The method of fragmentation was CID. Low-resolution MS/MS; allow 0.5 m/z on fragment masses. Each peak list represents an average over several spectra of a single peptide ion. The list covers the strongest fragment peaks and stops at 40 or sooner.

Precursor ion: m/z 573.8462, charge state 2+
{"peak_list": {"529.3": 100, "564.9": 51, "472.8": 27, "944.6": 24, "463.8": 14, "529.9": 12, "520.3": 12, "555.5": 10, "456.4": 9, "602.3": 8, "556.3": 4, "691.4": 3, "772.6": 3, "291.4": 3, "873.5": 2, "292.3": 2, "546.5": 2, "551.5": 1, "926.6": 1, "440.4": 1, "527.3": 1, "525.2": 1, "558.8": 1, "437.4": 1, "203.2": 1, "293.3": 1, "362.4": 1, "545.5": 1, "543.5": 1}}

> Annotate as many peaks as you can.
* 564.9 = p-18^2+
* 944.6 = b8
* 456.4 = b3
* 691.4 = y7
* 772.6 = b6
* 873.5 = b7
* 926.6 = b8-18
* 203.2 = y2

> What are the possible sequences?
[iTRAQ4plex]-LVVSTQTALA [99%]

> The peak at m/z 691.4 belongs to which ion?
The ion y7 gives the peak at m/z 691.4; it corresponds to the last 7 residues (STQTALA), charge 1+.

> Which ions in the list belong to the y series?
y2 and y7.